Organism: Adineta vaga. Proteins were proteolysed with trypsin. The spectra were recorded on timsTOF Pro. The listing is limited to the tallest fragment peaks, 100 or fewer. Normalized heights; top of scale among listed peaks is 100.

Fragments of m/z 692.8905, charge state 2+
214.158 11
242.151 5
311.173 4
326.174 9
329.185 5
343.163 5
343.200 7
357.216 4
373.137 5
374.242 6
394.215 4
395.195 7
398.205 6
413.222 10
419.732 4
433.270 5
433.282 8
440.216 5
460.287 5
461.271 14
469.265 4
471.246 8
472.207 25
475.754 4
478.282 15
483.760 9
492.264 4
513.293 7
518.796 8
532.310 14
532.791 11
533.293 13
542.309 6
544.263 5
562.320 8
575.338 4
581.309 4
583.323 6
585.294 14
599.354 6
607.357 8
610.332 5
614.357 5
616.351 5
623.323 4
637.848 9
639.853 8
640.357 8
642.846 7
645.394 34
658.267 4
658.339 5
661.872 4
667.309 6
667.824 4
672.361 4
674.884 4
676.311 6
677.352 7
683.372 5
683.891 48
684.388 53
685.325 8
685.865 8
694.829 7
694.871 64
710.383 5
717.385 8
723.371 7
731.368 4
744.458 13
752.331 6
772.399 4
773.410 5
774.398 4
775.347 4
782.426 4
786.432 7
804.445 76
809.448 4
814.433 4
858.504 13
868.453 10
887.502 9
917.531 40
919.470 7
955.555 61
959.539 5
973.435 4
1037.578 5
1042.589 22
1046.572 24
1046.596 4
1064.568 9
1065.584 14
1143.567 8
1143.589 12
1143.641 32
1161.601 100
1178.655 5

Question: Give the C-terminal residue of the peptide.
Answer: Residue: lysine (K).

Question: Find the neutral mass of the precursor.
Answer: It is 1383.766 Da, since (m/z − 1.00728) × 2 gives that value.

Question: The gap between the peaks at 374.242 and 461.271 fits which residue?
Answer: Observed 87.029, residue mass 87.032, matched to serine (S).

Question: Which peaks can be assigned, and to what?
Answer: 214.158 (a2); 242.151 (b2); 311.173 (internal-PNV); 326.174 (b3-NH3); 343.200 (b3); 357.216 (y3-NH3); 374.242 (y3); 398.205 (internal-SPNV); 461.271 (y4); 478.282 (y9++); 513.293 (y10-NH3++); 532.310 (y5); 623.323 (b6-H2O); 645.394 (y6); 683.891 (prec-H2O++); 684.388 (prec-NH3++); 723.371 (b7-NH3); 744.458 (y7); 858.504 (y8); 955.555 (y9); 1042.589 (y10); 1143.641 (y11)

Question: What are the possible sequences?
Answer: QITSPNVIASQVK
Posterior probability: 99%

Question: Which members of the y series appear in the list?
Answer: y3, y4, y5, y6, y7, y8, y9, y10 and y11.

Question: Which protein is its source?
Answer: ZZ-type domain-containing protein (EDS130_LOCUS31532, A0A814MIV6, Adineta ricciae), residues 151 to 163; the same sequence is also encoded elsewhere (other genes: 1).

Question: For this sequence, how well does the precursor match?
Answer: Referenced to the computed m/z of 692.8934, the error is -4.1 ppm.

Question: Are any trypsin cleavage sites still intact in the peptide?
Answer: Zero missed sites.